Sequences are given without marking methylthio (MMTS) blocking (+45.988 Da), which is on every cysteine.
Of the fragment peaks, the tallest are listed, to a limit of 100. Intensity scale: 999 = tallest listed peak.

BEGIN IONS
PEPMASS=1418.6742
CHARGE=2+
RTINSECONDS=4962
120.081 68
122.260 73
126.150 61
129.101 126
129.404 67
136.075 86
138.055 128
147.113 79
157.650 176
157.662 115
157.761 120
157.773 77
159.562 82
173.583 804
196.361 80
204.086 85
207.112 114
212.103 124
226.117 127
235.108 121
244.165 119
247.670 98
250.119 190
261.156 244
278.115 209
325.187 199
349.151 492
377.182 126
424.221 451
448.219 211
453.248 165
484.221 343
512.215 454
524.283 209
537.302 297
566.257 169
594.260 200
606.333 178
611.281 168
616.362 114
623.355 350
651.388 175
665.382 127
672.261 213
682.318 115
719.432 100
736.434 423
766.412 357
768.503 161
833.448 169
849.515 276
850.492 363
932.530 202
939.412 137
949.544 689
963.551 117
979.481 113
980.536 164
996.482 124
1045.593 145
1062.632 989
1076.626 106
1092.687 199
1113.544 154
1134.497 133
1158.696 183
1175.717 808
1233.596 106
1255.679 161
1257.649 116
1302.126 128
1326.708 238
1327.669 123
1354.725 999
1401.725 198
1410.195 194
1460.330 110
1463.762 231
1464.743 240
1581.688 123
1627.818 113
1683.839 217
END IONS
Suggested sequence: AYNYVAQEVDGYHAFQTLTQIYNK 99%
Modifications: none
Theoretical neutral mass: 2835.3504 Da
Error: -5.8 ppm
Backbone bonds with an ion: 16 of 23
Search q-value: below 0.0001
Assignments: {"147.11": "y1", "261.16": "y2", "424.22": "y3", "537.30": "y4", "766.41": "y6", "980.54": "y8", "1255.68": "y10", "1326.71": "y11", "1463.76": "y12", "1683.84": "y14", "1113.54": "y19 2+", "235.11": "b2", "349.15": "b3", "512.22": "b4", "611.28": "b5", "682.32": "b6", "939.41": "b8", "1581.69": "b14", "129.10": "y1-H2O", "594.26": "b5-NH3", "207.11": "a2", "484.22": "a4", "377.18": "internal NYV", "448.22": "internal NYVA", "120.08": "imm F", "136.08": "imm Y"}

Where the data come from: The sample was prepared from Mus musculus. Conditions of this sample: material: lacrimal gland; strain: BALB/c; health: healthy control; time: 38 weeks of age; extract: urea lysate, S-Trap tryptic digest. The proteins were cleaved with trypsin. Precursors were fragmented using HCD; instrument: Orbitrap Fusion ETD.